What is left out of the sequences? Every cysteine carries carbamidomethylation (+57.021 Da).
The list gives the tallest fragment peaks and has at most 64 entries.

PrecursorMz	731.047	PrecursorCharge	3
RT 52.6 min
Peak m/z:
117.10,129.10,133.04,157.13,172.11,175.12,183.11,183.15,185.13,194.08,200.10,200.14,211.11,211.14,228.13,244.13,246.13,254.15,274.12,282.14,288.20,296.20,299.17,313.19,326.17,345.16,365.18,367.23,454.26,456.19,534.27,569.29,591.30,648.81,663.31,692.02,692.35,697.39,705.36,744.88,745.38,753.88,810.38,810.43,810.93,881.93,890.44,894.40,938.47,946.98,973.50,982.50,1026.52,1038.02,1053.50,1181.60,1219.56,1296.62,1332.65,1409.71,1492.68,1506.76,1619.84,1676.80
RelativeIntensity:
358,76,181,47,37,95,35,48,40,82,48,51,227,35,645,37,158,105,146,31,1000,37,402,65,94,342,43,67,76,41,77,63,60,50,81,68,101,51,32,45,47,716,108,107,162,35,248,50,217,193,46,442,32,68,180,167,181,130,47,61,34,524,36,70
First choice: VQALCLPLDKDKFEMDLR
Certainty: 99%
Monoisotopic mass: 2190.1177 Da; Share of listed intensity explained: 84%; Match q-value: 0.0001; From protein: Plasmalemma vesicle-associated protein (PLVAP, Q9BX97); Protein positions: 221-238
Fragment ions: 175.12 -> y1; 288.20 -> y2; 534.27 -> y4; 663.31 -> y5; 810.38 -> y6; 938.47 -> y7; 1053.50 -> y8; 1181.60 -> y9; 591.30 -> y9++; 1296.62 -> y10; 648.81 -> y10++; 1409.71 -> y11; 705.36 -> y11++; 1506.76 -> y12; 753.88 -> y12++; 1619.84 -> y13; 810.43 -> y13++; 890.44 -> y14++; 946.98 -> y15++; 982.50 -> y16++; 228.13 -> b2; 299.17 -> b3; 744.88 -> y12-H2O++; 745.38 -> y12-NH3++; 881.93 -> y14-NH3++; 973.50 -> y16-H2O++; 1038.02 -> y17-NH3++; 211.11 -> b2-NH3; 282.14 -> b3-NH3; 200.14 -> a2; 157.13 -> int. AL-CO; 172.11 -> int. QA-CO; 183.15 -> int. LP-CO; 185.13 -> int. AL; 200.10 -> int. QA; 211.14 -> int. LP; 244.13 -> int. DK; 246.13 -> int. LC-CO; 274.12 -> int. LC; 313.19 -> int. QAL; 326.17 -> int. PLD; 345.16 -> int. ALC; 454.26 -> int. PLDK; 569.29 -> int. PLDKD; 697.39 -> int. PLDKDK; 133.04 -> imm C(cam); 810.93 -> y13++ isotope

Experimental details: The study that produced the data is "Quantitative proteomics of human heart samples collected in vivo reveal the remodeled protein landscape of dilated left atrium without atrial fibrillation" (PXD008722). In terms of species, the sample is from Homo sapiens. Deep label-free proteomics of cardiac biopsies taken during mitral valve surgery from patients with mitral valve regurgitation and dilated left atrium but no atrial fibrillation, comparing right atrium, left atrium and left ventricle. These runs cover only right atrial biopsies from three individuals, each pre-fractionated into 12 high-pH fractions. Recorded for this sample: material: right atrium biopsy; clinical group: mitral valve regurgitation; fraction: 3. Cleavage enzyme: trypsin. Note that the data were acquired on Q Exactive with HCD fragmentation.